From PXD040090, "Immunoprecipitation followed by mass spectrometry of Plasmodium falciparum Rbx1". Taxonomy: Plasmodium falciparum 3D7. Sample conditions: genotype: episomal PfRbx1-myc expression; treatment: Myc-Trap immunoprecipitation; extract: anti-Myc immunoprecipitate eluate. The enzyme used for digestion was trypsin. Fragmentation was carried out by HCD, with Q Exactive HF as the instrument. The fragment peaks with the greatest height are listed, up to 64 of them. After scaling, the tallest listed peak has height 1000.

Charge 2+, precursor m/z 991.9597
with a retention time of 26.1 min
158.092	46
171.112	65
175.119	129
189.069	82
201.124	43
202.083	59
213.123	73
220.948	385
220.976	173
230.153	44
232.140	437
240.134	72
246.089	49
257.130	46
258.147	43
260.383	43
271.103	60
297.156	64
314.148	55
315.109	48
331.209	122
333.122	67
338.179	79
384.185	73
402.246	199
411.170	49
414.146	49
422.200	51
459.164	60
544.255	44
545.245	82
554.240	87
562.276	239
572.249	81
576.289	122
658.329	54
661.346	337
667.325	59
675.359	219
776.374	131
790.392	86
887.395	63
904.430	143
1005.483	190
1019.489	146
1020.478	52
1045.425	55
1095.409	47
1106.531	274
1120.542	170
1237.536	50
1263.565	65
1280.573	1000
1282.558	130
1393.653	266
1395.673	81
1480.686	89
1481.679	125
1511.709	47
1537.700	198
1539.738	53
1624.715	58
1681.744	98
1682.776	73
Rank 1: IGMGSGSIC(pam)TTQDVC(cam)AVGR (90%)
Mods: propionamide on C9 and carbamidomethylation on C15; Intensity explained: 61%; Cleavages seen: 16 of 18; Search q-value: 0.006; From protein: Inosine-5'-monophosphate dehydrogenase (PF3D7_0920800, Q8I2U5); Residues: 306-324; Protein's organism: Plasmodium falciparum; Neutral mass: 1981.905 Da; Order taken from the database: I1-G2, G4-S5
Matched peaks: 1280.573 -> y11; 232.140 -> y2; 661.346 -> y6; 1106.531 -> y10; 1393.653 -> y12; 562.276 -> y5; 402.246 -> y4; 1537.700 -> y14; 1005.483 -> y9; 904.430 -> y8; 776.374 -> y7; 175.119 -> y1; 1481.679 -> y13 iso1; 331.209 -> y3; 1681.744 -> y16; 1480.686 -> y13; 189.069 -> GM internal; 545.245 -> y5-NH3; 572.249 -> b7-H2O; 240.134 -> GSI-H2O internal; 333.122 -> GMGS internal; 171.112 -> b2; 887.395 -> y8-NH3; 202.083 -> GSG internal; 246.089 -> GMG internal; 158.092 -> y1-NH3; 258.147 -> GSI internal; 201.124 -> SI internal